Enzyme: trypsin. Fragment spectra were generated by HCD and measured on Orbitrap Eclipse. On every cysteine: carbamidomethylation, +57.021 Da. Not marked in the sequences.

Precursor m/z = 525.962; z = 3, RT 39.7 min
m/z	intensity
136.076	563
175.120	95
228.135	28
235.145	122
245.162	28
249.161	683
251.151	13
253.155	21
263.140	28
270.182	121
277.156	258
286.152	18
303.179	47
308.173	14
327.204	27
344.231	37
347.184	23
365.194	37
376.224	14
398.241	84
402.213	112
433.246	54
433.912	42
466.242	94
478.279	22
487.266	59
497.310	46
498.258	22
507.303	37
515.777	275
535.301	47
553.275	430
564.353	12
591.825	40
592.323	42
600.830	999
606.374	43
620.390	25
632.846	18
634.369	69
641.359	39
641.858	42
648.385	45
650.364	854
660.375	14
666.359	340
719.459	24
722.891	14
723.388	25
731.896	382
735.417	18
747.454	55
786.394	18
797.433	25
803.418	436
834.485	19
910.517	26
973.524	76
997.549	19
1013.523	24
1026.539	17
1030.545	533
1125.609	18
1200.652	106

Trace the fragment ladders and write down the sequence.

Charge 3+ and m/z 525.962 put the neutral mass of the precursor at 1574.864 Da.

y-ion series, C-terminus onward, starting at 19.018 (water plus a proton):
y1 175.120: +156.102 = R
y2 303.179: +128.059 = Q
y3 466.242: +163.063 = Y
y4 553.275: +87.033 = S
y5 666.359: +113.084 = L/I
y6 803.418: +137.059 = H
y(n) 973.524: +170.106 = a gap that may be A + V, or G + L/I (this step gives no order)
y(n) 1030.545: +57.021 = G
y(n) 1200.652: +170.107 = a gap that may be A + V, or G + L/I (this step gives no order)
From the last y ion to the intact peptide (MH+): 375.22 = unidentified residues

b ladder, read from the N-terminal end, beginning with a proton (1.007):
b2 277.156: +276.149 = a gap that may be L/I + Y (this step gives no order)
b3 376.224: +99.068 = V
b(n) 910.517: +534.293 = unidentified residues

These singly charged ions give only part of the sequence: <gap 276.149>V<gap 170.107>G<gap 170.106>HLSYQR. L is written for L/I.

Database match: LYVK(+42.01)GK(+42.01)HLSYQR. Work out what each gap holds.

276.149 Da is LY, whose residues add up to 276.147.
170.107 Da is K(+42.01), whose residues add up to 170.106.
170.106 Da is K(+42.01), whose residues add up to 170.106.
Calculated mass 1574.857 Da; observed 1574.864 Da.

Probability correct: 0.90
Matched peaks: y(1) (175.120), y(2) (303.179), y(3) (466.242), y(4) (553.275), y(5) (666.359), y(6) (803.418), y(6)++ (402.213), y(7) (973.524), y(7)++ (487.266), y(8) (1030.545), y(8)++ (515.777), y(9) (1200.652), y(9)++ (600.830), y(10)++ (650.364), y(10)+++ (433.912), y(11)++ (731.896), b(2) (277.156), b(3) (376.224), b(7) (910.517), y(2)-NH3 (286.152), y(6)-NH3 (786.394), y(8)-NH3 (1013.523), y(9)-H2O++ (591.825), y(9)-NH3++ (592.323), y(10)-H2O++ (641.359), y(11)-H2O++ (722.891), y(11)-NH3++ (723.388), a(2) (249.161), internal K(+42.01)G (228.135), internal YV-CO (235.145), internal HL (251.151), internal YV (263.140), internal VK(+42.01) (270.182), internal K(+42.01)H (308.173), internal VK(+42.01)G (327.204), internal GK(+42.01)H (365.194), internal K(+42.01)GK(+42.01) (398.241), internal YVK(+42.01) (433.246), internal GK(+42.01)HL (478.279), internal VK(+42.01)GK(+42.01) (497.310), internal K(+42.01)GK(+42.01)H (535.301), imm(Y) (136.076), y(10)-H2O++ isotope (641.858)